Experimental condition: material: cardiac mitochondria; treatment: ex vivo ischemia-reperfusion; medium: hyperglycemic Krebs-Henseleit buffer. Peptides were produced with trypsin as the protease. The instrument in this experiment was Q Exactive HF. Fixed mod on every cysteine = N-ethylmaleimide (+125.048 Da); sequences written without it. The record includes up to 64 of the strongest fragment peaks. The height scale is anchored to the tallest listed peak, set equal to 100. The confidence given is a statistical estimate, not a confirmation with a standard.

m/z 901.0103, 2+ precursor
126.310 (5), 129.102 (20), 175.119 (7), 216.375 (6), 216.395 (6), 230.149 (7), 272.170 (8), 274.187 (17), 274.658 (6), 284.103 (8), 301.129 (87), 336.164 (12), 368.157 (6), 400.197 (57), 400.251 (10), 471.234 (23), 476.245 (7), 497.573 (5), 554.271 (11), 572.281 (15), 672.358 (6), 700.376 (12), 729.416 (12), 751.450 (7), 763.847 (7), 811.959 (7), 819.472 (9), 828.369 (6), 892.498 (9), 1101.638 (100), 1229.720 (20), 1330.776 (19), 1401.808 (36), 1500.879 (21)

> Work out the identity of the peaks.
y1 = 175.119; y2 = 272.170; y10 = 1101.638; y11 = 1229.720; y12 = 1330.776; y13 = 1401.808; y14 = 1500.879; y15^2+ = 819.472; b2 = 301.129; b3 = 400.197; b4 = 471.234; b5 = 572.281; b6 = 700.376; b5-H2O = 554.271; parent-NH3^2+ = 892.498; int. TK = 230.149; int. VATK = 400.251

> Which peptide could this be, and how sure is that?
YHVATKPYAIVGTKPR
Certainty: near certain, 99%
Alternative assignments: none in contention

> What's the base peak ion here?
The annotation at m/z 1101.638 is y10, which stands for the last 10 residues (PYAIVGTKPR), charge 1+.

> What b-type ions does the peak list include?
b2, b3, b4, b5 and b6.

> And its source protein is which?
NADH dehydrogenase [ubiquinone] 1 beta subcomplex subunit 6 (Ndufb6, A6IIR1), residues 88 to 103.

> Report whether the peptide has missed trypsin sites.
No, none.